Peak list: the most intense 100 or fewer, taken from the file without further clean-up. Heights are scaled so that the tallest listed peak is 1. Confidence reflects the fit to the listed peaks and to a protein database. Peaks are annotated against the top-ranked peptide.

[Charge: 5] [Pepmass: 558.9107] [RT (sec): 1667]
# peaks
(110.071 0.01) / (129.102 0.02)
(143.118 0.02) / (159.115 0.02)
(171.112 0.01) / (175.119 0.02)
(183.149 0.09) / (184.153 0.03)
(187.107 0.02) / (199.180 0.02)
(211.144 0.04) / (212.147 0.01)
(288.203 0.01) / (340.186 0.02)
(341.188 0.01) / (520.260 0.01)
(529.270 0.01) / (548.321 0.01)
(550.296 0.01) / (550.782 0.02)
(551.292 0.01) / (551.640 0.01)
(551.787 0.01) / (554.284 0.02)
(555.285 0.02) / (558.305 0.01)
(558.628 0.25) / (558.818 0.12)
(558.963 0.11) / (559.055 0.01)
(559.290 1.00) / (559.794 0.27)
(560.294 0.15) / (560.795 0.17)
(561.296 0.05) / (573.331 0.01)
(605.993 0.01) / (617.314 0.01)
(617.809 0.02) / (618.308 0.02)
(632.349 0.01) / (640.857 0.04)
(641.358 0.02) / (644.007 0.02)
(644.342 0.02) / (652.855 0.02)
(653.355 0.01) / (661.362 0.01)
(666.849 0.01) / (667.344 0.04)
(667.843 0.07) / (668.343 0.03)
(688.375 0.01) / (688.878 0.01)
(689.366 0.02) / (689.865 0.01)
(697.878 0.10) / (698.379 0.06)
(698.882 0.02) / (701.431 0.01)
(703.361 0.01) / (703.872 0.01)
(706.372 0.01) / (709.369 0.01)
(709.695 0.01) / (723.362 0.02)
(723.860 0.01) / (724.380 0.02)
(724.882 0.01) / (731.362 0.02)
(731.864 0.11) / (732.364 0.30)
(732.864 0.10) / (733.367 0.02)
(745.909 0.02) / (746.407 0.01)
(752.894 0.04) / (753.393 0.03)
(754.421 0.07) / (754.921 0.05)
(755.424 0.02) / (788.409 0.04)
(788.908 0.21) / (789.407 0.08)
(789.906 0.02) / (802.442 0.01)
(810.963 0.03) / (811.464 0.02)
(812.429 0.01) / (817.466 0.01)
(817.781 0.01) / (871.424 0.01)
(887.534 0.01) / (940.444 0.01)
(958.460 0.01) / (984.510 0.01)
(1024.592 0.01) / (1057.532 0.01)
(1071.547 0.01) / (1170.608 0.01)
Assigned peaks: {"110.071": "imm. H", "159.115": "a2", "171.112": "y2-H2O", "187.107": "b2", "520.260": "b11-H2O 2+", "529.270": "b11 2+", "548.321": "y10 2+", "573.331": "y5", "632.349": "y12-NH3 2+", "640.857": "y12 2+", "641.358": "y12 2+ iso1", "688.878": "y13-H2O 2+", "689.366": "y13-NH3 2+", "689.865": "y13-NH3 2+ iso1", "697.878": "y13 2+", "698.379": "y13 2+ iso1", "698.882": "y13 2+ iso2", "701.431": "y6", "745.909": "y14-NH3 2+", "746.407": "y14-NH3 2+ iso1", "754.421": "y14 2+", "754.921": "y14 2+ iso1", "755.424": "y14 2+ iso2", "802.442": "y15-NH3 2+", "810.963": "y15 2+", "811.464": "y15 2+ iso1", "817.466": "y23 3+", "887.534": "y8", "1024.592": "y9", "1057.532": "b11", "1170.608": "b12"}
Shortlist:
#1 VSGPSGSRDLTIIINGQAHSVKVERIG [almost certain, 99%]
Modified residues: none
Molecular formula: C119H204N38O39
Monoisotopic mass: 2789.5148 Da
Precursor mass error: +0.8 ppm
Intensity explained: 15%
Bond coverage: 12 of 26
From protein: Methylmalonyl-CoA carboxytransferase (Amuc_2034, B2UP73)
Order not shown by the fragments: V1-S2, G3-P4, S5-T11, G16-Q17, S20-V21, V23-G27

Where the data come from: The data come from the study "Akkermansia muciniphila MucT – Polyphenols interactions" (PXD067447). Organism(s): Akkermansia muciniphila ATCC BAA-835. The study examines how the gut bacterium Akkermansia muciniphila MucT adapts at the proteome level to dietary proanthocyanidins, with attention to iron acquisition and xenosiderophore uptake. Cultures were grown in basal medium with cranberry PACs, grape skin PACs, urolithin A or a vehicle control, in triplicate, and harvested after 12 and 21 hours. The sample: strain: MucT (ATCC BAA-835); material: cells; medium: basal medium; treatment: vehicle control; time: 21 h. The proteins had been digested by trypsin. MS/MS on Orbitrap Exploris 480, fragmentation by HCD.